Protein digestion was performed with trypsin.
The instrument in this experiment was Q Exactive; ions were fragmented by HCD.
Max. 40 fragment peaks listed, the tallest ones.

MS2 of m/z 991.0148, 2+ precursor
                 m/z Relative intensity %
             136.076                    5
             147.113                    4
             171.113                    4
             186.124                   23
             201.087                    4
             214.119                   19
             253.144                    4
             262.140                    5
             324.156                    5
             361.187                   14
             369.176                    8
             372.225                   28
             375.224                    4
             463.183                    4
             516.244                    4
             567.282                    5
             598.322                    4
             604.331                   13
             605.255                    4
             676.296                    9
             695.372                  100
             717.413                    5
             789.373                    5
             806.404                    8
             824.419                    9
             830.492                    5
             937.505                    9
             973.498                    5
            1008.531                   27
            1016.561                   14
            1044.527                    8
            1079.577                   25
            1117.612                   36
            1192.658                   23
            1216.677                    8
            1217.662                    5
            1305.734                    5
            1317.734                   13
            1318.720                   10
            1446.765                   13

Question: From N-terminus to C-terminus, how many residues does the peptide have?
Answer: Residue count: 18.

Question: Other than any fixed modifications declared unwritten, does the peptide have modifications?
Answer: No, none.

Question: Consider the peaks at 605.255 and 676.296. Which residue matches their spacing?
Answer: The observed gap, 71.041, agrees with the residue mass of alanine (A), 71.037.

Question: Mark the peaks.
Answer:
y1 147.113
y3 372.225
y5 598.322
y6 695.372
y7 824.419
y8 937.505
y9 1008.531
y10 1079.577
y11 1192.658
y12 1305.734
b2 214.119
b3 361.187
b5 605.255
b6 676.296
b7 789.373
b9 973.498
b10 1044.527
y7-H2O 806.404
a2 186.124
internal EA 201.087
internal EPP 324.156
internal FDEA 463.183

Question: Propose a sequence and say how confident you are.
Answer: NVFDEAILAALEPPEPQK
Posterior probability: 99%
Not ruled out: none